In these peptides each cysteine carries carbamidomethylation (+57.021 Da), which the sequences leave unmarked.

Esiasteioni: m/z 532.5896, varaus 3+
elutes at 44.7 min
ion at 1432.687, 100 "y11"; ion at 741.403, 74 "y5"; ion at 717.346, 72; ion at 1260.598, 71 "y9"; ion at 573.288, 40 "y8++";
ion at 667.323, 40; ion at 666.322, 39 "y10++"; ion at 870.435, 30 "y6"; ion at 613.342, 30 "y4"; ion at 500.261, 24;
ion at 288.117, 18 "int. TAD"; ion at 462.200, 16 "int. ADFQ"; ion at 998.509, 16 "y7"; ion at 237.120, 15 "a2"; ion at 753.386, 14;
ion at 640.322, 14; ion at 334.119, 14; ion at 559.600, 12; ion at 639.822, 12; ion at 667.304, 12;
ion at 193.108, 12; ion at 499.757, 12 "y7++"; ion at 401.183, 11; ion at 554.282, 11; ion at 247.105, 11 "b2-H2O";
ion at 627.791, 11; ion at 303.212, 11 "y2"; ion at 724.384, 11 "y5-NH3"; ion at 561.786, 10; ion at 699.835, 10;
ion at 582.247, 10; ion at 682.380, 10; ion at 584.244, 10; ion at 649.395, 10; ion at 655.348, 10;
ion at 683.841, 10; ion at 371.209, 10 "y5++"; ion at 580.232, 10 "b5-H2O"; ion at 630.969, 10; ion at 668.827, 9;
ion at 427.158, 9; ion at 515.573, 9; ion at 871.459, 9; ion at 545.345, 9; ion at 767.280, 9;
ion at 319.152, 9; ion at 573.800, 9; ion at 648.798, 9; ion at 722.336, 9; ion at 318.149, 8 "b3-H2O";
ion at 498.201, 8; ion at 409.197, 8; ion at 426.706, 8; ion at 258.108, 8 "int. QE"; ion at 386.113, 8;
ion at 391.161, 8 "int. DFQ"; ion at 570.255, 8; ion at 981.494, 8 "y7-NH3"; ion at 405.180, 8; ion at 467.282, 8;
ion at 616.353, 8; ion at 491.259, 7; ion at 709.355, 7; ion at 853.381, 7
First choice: YTADFQEQFYRK
Assignment confidence: high, 99%
Modifications: none | Elemental formula: C74H102N18O22 | Precursor mass error: +3.4 ppm | Share of listed intensity explained: 51% | Bond coverage: 9 of 11 | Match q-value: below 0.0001 | Source protein: Kdo domain containing protein (SAMN05444388_105263, A0A1M5P7I4) | Protein's organism: Flavobacterium johnsoniae | Neutral mass: 1594.747 Da | Residues whose order the peaks leave open: F9-Y10, R11-K12

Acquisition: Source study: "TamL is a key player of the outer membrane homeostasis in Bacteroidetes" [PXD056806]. Source organism: Flavobacterium johnsoniae. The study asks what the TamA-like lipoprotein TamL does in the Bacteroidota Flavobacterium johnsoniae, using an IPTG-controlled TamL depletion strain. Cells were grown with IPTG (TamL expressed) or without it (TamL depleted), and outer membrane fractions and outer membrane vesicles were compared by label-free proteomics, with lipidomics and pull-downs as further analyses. Sample conditions: medium: CYE medium. Digestion of the proteins employed trypsin. The mass spectrometer was timsTOF Pro.